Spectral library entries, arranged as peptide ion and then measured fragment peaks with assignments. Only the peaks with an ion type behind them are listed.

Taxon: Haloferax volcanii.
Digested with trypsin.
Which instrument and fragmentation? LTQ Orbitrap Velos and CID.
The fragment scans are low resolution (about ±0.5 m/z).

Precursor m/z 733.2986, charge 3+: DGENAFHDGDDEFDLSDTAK
mz[399.2]=13 b4-NH3
mz[521.3]=19 y5
mz[587.2]=13 b11^2
mz[634.4]=18 y6 or b6
mz[651.8]=38 b12^2
mz[714.6]=22 y13^2
mz[749.3]=40 y7
mz[750.4]=9 y7 M+1
mz[774.0]=8 b14-H2O^2 or y14-H2O^2
mz[782.8]=27 b14^2 or y14^2
mz[830.6]=10 b15-H2O^2
mz[839.5]=15 b15^2
mz[856.5]=17 y15^2
mz[879.5]=9 y8-NH3
mz[896.7]=100 y8
mz[897.6]=10 y8 M+1
mz[949.0]=20 y17^2
mz[1013.4]=8 y18^2
mz[1025.5]=9 y9
mz[1302.5]=12 b12
How sure: firm

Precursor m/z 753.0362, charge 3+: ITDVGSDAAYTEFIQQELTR
mz[573.4]=38 b6
mz[632.9]=43 y10^2
mz[646.4]=50 y5
mz[685.8]=27 b13^2
mz[774.5]=44 y6
mz[830.5]=26 b9
mz[870.4]=27 b16^2 or y7-NH3
mz[887.6]=30 y7
mz[906.1]=86 y16-H2O^2
mz[914.9]=36 y16^2
mz[935.3]=100 b17^2
mz[991.4]=71 b18^2
mz[1022.3]=83 y18^2
mz[1034.6]=43 y8
mz[1035.7]=33 y8 M+1
mz[1072.9]=31 y19^2
mz[1223.7]=31 b12
How sure: firm

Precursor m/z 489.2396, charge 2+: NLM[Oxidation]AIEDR
mz[175.1]=5 y1
mz[200.1]=23 a2
mz[228.1]=21 b2
mz[290.1]=11 y2
mz[357.2]=4 b3-H2O
mz[358.2]=8 b3-NH3
mz[375.3]=30 b3
mz[419.2]=42 y3
mz[428.2]=3 b4-H2O
mz[429.1]=7 b4-NH3
mz[432.3]=27 y7^2
mz[446.2]=19 b4
mz[480.4]=37 precursor-H2O^2
mz[532.3]=22 y4
mz[533.3]=3 y4 M+1
mz[541.4]=3 b5-H2O
mz[542.3]=4 b5-NH3
mz[559.3]=27 b5
mz[560.3]=4 b5 M+1
mz[603.3]=71 y5
mz[604.3]=7 y5 M+1
mz[688.3]=8 b6
mz[750.4]=100 y6
mz[751.3]=12 y6 M+1
mz[803.4]=3 b7
How sure: firm

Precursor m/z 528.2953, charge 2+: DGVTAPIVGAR
mz[272.1]=26 b3
mz[303.2]=6 y3
mz[355.2]=6 b4-H2O
mz[373.1]=12 b4
mz[426.1]=35 b5-H2O
mz[442.2]=9 y9^2
mz[444.1]=35 b5
mz[515.3]=7 y5
mz[519.3]=65 precursor-H2O^2
mz[612.4]=87 y6
mz[613.5]=5 y6 M+1
mz[683.4]=34 y7
mz[753.4]=5 b8
mz[767.5]=20 y8-NH3
mz[768.5]=8 y8-NH3 M+1
mz[784.4]=100 y8
How sure: firm

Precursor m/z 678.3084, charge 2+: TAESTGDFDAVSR
mz[262.1]=17 y2
mz[302.2]=11 b3
mz[361.2]=14 y3 or a4
mz[389.2]=9 b4
mz[432.3]=15 y4
mz[472.3]=15 b5-H2O
mz[547.3]=28 y5 or b6
mz[592.5]=43 y11^2
mz[669.1]=81 precursor-H2O^2
mz[694.4]=28 y6
mz[695.6]=7 y6 M+1
mz[809.4]=27 y7
mz[810.4]=7 y7 M+1
mz[866.5]=100 y8
mz[867.5]=31 y8 M+1
mz[924.4]=6 b9
mz[967.5]=35 y9
mz[968.6]=11 y9 M+1
mz[1054.5]=48 y10
mz[1055.6]=13 y10 M+1
mz[1076.6]=9 b11-H2O
mz[1094.5]=10 b11
mz[1183.6]=22 y11
mz[1184.6]=9 y11 M+1
How sure: firm